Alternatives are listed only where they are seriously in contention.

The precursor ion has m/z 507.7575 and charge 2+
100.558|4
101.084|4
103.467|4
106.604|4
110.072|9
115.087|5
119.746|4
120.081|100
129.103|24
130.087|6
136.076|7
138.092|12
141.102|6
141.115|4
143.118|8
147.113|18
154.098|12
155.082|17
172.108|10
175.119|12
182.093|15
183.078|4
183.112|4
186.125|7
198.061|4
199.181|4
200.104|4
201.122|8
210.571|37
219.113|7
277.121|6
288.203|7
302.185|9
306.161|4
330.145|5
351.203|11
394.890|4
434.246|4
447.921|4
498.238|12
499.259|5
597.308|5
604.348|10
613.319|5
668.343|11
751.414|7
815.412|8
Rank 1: QAFAVM(ox)GFK
Certainty: 0.99
Modifications: oxidation on M6; Molecular formula: C47H71N11O12S; Theoretical neutral mass: 1013.5004 Da; Cleavages seen: 6 of 8; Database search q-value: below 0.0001; Protein match: Putative cysteine ligase BshC (bshC, P55342)
Assignments: Imm-F (120.081), y1-H2O (129.103), y1 (147.113), b2-H2O (182.093), y4 (498.238), y3 (351.203), y6 (668.343), a2 (172.108), y6-CH4SO (604.348), y7 (815.412), y7-CH4SO (751.414), int(AF) (219.113), y1-NH3 (130.087), y5 (597.308), b3-NH3 (330.145), b2 (200.104), b2-NH3 (183.078)

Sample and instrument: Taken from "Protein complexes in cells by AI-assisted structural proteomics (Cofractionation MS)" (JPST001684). The sample analysed here came from Bacillus subtilis subsp. subtilis str. 168. The protease here was trypsin. MS/MS acquired on Q Exactive.